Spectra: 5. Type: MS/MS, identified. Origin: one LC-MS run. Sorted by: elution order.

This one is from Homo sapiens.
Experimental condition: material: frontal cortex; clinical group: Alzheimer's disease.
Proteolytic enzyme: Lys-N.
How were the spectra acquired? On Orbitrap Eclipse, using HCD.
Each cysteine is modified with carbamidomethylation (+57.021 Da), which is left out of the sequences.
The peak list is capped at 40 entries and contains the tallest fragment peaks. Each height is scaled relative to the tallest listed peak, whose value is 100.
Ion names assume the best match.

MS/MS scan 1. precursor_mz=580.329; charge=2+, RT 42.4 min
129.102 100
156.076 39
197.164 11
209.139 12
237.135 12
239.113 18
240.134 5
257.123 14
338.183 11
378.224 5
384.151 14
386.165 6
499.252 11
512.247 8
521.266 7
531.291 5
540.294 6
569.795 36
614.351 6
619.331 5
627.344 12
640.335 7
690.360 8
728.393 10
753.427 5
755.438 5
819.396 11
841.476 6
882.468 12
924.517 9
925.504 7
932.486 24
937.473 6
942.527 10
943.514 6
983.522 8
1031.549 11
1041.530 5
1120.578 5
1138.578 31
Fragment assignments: 932.486 [y8], 1031.549 [y9], 819.396 [y7], 690.360 [y6]
Interpretation: KVLEGMEVVR, probable

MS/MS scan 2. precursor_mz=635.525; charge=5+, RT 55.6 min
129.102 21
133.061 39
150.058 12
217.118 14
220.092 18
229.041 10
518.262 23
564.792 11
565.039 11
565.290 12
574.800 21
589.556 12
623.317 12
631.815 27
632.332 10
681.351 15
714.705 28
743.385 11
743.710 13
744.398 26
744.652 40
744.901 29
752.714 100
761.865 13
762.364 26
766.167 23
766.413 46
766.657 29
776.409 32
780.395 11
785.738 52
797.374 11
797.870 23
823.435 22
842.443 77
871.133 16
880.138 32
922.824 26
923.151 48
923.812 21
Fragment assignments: 752.714 [b19+++], 842.443 [b22+++], 785.738 [b20+++], 923.151 [b24+++ iso1], 133.061 [y1], 880.138 [b23+++], 714.705 [b18+++], 922.824 [b24+++], 823.435 [b21+++], 220.092 [y2], 780.395 [b13++]
Interpretation: KAQQNRRGFSEEQLRQGQNVIGLQMGSN, probable

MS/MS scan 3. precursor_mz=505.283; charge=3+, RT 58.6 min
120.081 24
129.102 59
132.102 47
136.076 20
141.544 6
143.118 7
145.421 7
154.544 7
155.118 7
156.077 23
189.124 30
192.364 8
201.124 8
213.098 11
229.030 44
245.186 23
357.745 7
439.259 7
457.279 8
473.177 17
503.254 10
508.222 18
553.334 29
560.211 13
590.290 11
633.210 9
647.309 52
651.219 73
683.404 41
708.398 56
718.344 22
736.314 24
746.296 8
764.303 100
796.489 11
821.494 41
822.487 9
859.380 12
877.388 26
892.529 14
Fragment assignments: 647.309 [y6], 683.404 [b6], 718.344 [y7], 796.489 [b7], 590.290 [y5], 503.254 [y4]
Interpretation: KLNLVDLAGSERQA, probable

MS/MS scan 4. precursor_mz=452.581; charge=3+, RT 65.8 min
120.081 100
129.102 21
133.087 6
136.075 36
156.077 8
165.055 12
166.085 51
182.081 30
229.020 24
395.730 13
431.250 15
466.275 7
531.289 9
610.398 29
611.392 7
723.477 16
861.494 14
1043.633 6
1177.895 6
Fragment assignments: 120.081 [imm. F], 166.085 [y1], 431.250 [b8++], 861.494 [b8], 395.730 [b7++], 466.275 [b4]
Interpretation: KHISPVQALSEF, probable

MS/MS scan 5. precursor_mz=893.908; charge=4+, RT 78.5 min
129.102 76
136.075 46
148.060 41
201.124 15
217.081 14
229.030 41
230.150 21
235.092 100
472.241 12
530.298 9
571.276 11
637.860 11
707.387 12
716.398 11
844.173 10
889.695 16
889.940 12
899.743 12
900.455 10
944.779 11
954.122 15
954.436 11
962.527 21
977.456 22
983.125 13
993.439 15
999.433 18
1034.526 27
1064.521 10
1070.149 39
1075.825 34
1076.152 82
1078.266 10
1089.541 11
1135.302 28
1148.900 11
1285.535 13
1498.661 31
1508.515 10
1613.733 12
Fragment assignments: 235.092 [y2], 1076.152 [b28+++ iso1], 136.075 [imm. Y], 148.060 [y1], 1075.825 [b28+++], 977.456 [b17-NH3++], 230.150 [b2], 954.122 [b25+++], 217.081 [y2-H2O], 1285.535 [b11], 983.125 [b26+++], 899.743 [b24+++], 571.276 [b5]
Interpretation: KTPEDGDYSYEIIEKTTRTPEEGGYSYDISE, probable